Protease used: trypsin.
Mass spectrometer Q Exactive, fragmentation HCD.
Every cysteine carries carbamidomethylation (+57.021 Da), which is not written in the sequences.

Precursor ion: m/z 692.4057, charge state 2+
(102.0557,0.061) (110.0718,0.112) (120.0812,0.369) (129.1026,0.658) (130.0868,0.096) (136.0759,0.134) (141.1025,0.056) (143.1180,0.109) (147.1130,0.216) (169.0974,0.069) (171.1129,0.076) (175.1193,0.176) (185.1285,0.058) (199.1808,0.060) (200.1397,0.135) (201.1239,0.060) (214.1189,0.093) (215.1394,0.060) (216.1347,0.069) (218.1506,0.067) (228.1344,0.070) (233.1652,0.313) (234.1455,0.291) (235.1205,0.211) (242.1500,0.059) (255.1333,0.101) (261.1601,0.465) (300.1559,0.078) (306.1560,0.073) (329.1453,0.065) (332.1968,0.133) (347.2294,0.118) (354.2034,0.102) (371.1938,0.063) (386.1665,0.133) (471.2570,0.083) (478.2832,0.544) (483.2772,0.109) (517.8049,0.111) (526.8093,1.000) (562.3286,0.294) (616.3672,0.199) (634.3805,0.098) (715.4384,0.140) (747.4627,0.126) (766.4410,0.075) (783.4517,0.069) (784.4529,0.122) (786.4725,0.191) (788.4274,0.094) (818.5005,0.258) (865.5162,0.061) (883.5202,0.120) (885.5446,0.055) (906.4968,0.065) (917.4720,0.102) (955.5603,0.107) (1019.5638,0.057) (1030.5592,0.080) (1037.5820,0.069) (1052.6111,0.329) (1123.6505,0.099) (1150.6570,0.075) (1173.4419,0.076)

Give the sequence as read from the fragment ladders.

The precursor, m/z 692.4057 with charge state 2+, has neutral mass 1382.797 Da.

In the y series, reading runs from the C-terminus and begins at water plus a proton (19.018):
y1 147.1130: +128.0952 = K
y2 234.1455: +87.0325 = S
y3 347.2294: +113.0839 = L/I
y? 634.3805: +287.1511 = maybe M + R; order not shown
y? 747.4627: +113.0822 = L/I
y? 818.5005: +71.0378 = A
y? 955.5603: +137.0598 = H
y? 1052.6111: +97.0508 = P
y? 1123.6505: +71.0394 = A
Interval from the last y ion to the full peptide (MH+): 260.15 = maybe F + L/I; order not shown

b series, N-terminal end first, starting from the mass of a proton (1.007):
b2 261.1601: +260.1528 = maybe F + L/I; order not shown
b3 332.1968: +71.0367 = A
b? 1037.5820: +705.3852 = an unresolved gap
b? 1150.6570: +113.0750 = L/I
The whole peptide (MH+ - H2O) lies 215.14 above the last b ion, matching maybe K + S; order not shown

Result: <gap 260.1528>APHAL<gap 287.1511>LSK, incomplete where a mass is shown. Leu and Ile weigh the same, so both are written L.

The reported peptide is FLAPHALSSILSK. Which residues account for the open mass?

260.1528 = FL (calculated 260.152)
287.1511 = SSI (calculated 287.148)
Calculated mass 1382.792 Da; observed 1382.797 Da.

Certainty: 99%
Identified fragments: [(110.07, "immonium H"), (120.08, "immonium F"), (129.10, "y1-H2O"), (130.09, "y1-NH3"), (141.10, "internal AP-CO"), (147.11, "y1"), (169.10, "internal AP"), (185.13, "internal LA"), (201.12, "internal LS"), (216.13, "y2-H2O"), (233.17, "a2"), (234.15, "y2"), (235.12, "internal PH"), (261.16, "b2"), (306.16, "internal APH"), (332.20, "b3"), (347.23, "y3"), (478.28, "y9++"), (517.80, "y10-H2O++"), (526.81, "y10++"), (562.33, "y11++"), (616.37, "y6-H2O"), (634.38, "y6"), (747.46, "y7"), (818.50, "y8"), (955.56, "y9"), (1019.56, "b10-H2O"), (1037.58, "b10"), (1052.61, "y10"), (1123.65, "y11"), (1150.66, "b11")]